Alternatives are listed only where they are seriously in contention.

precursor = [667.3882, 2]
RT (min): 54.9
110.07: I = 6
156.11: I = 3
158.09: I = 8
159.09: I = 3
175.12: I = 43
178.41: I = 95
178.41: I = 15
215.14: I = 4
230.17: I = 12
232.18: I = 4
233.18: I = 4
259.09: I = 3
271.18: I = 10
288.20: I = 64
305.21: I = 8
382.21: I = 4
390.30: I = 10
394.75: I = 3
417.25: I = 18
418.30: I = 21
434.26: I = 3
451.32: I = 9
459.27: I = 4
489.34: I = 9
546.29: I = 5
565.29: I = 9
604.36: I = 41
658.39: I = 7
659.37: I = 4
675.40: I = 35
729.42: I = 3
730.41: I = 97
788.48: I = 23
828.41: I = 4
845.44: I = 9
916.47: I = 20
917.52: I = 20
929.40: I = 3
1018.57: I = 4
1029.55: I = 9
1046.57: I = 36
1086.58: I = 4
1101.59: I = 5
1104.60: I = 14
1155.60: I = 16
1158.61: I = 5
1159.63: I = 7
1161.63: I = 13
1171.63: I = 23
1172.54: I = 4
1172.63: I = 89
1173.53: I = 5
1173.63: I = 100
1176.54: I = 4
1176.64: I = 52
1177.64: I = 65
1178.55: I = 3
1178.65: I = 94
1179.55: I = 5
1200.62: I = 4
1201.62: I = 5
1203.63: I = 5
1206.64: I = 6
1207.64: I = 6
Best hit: [+304.2071]-LADALQ[+0.9840]ELR, 0.99
Elemental formula: C52[13C]7H101N13[15N]2O19 | Calculated monoisotopic mass: 1332.7574 Da | Error: +3.4 ppm | Intensity explained: 41% | From protein: Prelamin-A/C (LMNA, P02545)
Fragment annotation: y6 = 730.41, y2 = 288.20, y1 = 175.12, b3 = 604.36, b7 = 1046.57, b4 = 675.40, b5 = 788.48, b1 = 418.30, b6 = 917.52, y8 = 916.47, y3 = 417.25, y2-NH3 = 271.18, a1 = 390.30, y7 = 845.44, b2 = 489.34, tag ion = 305.21, y1-NH3 = 158.09, p-H2O++ = 658.39, y4 = 546.29, y5 = 659.37, y7-NH3 = 828.41, a7 = 1018.57, internal Q[+0.9840]E = 259.09

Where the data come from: Source species: Homo sapiens. Cleavage enzyme: trypsin. MS instrument: Orbitrap Fusion Lumos | fragmentation: HCD.